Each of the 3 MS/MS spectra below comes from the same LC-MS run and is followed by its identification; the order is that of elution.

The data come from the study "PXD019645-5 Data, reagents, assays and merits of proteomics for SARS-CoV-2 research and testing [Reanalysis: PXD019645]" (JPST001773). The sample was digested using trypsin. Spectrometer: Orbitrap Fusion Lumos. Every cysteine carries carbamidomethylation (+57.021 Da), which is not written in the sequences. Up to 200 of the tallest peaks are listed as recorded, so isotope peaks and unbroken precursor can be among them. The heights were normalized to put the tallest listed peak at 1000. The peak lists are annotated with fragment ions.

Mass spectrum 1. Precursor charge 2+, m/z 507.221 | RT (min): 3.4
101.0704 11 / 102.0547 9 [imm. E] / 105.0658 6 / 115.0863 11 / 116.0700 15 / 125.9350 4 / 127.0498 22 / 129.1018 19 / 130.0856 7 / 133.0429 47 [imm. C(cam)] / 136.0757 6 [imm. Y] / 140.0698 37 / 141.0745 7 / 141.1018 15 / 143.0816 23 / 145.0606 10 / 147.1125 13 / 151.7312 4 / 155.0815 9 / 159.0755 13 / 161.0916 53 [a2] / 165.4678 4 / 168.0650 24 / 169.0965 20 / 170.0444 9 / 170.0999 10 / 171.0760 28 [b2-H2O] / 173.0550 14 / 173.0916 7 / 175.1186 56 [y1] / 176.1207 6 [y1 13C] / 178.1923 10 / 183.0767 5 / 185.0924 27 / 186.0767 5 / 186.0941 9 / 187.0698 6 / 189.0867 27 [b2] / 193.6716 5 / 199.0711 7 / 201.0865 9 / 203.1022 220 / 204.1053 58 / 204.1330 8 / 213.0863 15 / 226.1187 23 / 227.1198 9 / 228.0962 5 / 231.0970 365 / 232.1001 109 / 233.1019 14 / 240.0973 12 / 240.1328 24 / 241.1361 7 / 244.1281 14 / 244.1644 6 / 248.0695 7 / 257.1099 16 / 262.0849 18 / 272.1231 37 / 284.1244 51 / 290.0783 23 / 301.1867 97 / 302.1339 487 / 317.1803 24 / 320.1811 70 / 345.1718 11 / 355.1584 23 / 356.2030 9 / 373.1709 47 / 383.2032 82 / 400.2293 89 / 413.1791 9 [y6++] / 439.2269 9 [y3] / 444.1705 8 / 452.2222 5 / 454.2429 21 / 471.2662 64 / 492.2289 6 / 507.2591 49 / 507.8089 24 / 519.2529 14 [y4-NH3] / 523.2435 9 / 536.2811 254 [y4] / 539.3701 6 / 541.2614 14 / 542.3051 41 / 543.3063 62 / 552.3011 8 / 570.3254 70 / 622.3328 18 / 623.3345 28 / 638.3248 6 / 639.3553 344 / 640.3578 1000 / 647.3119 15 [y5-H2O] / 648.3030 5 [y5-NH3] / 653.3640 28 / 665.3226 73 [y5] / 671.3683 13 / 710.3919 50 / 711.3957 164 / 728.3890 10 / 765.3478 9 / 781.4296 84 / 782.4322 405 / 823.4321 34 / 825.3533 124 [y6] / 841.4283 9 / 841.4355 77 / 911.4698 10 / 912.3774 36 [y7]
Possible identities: {"TSCEPYTR": "90%"}

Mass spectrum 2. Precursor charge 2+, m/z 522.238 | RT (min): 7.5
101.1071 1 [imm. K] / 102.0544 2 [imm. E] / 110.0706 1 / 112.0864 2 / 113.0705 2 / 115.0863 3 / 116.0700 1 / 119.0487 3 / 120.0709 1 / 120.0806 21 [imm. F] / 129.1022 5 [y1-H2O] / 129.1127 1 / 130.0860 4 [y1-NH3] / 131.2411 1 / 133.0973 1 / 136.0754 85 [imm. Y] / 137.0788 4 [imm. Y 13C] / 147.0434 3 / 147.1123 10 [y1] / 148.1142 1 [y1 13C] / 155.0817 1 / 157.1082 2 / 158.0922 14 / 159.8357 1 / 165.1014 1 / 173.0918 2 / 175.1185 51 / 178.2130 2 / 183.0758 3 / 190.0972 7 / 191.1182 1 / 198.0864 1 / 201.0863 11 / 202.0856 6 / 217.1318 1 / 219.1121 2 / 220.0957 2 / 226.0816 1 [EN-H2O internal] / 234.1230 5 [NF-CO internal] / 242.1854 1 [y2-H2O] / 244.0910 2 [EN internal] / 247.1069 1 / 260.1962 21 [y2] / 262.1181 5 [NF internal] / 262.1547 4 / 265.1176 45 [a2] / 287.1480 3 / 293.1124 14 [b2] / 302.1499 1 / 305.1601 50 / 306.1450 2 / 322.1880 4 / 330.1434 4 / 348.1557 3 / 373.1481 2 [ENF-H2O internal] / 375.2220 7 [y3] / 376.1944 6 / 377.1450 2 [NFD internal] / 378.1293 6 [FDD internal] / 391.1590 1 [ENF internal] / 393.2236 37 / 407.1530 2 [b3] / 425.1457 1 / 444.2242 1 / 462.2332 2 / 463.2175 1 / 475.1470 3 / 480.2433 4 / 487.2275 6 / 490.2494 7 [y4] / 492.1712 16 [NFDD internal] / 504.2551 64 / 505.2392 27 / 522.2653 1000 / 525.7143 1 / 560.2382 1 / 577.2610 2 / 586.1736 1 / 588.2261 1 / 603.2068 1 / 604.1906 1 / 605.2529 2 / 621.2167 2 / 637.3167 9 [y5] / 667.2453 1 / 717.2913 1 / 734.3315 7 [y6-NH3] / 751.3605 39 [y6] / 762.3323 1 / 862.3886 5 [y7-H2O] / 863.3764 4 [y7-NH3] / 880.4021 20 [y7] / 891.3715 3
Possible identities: {"YENFDDIK": "99%"}

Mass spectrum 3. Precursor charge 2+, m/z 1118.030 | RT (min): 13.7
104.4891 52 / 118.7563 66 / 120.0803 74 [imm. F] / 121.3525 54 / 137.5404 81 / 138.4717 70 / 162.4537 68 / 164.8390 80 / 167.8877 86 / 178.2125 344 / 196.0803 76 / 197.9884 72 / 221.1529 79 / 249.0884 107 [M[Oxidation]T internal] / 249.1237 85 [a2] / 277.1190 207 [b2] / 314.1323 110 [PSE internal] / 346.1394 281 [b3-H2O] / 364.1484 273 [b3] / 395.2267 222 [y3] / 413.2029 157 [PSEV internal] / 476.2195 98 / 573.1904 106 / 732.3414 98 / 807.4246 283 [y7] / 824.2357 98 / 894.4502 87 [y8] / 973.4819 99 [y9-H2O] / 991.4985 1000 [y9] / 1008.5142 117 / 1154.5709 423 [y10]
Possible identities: {"FESIM[Oxidation]TNLEYPSPSEVFTK": "90%"}